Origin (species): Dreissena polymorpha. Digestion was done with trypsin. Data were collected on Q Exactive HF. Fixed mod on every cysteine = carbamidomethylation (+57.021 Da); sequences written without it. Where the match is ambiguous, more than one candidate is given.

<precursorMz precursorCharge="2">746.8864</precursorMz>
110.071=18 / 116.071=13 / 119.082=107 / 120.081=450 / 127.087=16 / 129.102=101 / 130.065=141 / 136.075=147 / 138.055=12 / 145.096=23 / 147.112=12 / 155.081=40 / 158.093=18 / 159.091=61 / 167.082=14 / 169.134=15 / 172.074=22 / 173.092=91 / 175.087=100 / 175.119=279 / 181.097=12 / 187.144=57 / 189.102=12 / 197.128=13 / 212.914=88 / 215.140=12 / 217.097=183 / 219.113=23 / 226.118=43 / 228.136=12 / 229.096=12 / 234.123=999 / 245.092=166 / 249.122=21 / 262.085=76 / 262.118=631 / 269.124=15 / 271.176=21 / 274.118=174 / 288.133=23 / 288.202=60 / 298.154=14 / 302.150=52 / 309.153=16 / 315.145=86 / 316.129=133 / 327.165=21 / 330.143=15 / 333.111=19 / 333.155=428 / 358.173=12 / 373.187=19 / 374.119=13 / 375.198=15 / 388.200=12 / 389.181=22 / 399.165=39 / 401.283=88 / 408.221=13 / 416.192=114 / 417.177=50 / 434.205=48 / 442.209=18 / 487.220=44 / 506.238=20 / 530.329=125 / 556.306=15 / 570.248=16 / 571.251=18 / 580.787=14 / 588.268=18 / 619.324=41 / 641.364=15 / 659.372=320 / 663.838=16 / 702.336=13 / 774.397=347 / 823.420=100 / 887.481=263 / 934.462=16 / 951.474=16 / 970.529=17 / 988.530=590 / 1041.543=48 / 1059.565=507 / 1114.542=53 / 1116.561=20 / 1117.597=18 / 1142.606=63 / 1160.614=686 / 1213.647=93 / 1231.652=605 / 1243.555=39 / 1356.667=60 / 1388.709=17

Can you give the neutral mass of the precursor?
It comes to 1491.758 Da, via (m/z − 1.00728) × 2.

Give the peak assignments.
175.119 [y1 +R] | 288.202 [y2 +L] | 401.283 [y3 +L] | 530.329 [y4 +E] | 659.372 [y5 +E] | 774.397 [y6 +D] | 887.481 [y7 +I] | 988.530 [y8 +T] | 1059.565 [y9 +A] | 1160.614 [y10 +T] | 1231.652 [y11 +A] | 262.118 [b2 +NF] | 333.155 [b3 +A] | 434.205 [b4 +T] | 158.093 [y1-NH3] | 271.176 [y2-NH3] | 641.364 [y5-H2O] | 1142.606 [y10-H2O] | 1213.647 [y11-H2O] | 245.092 [b2-NH3] | 315.145 [b3-H2O] | 316.129 [b3-NH3] | 416.192 [b4-H2O] | 417.177 [b4-NH3] | 234.123 [a2] | 145.096 [internal AT-CO] | 155.081 [internal AT-H2O] | 173.092 [internal AT] | 187.144 [internal TI-CO] | 197.128 [internal TI-H2O] | 215.140 [internal TI] | 219.113 [internal FA] | 374.119 [internal DEE] | 120.081 [imm F]

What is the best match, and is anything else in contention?
NFATATIDEELLR
P(correct): 0.99
Other contenders: none in contention

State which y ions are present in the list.
y1, y2, y3, y4, y5, y6, y7, y8, y9, y10 and y11.

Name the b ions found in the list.
b2, b3 and b4.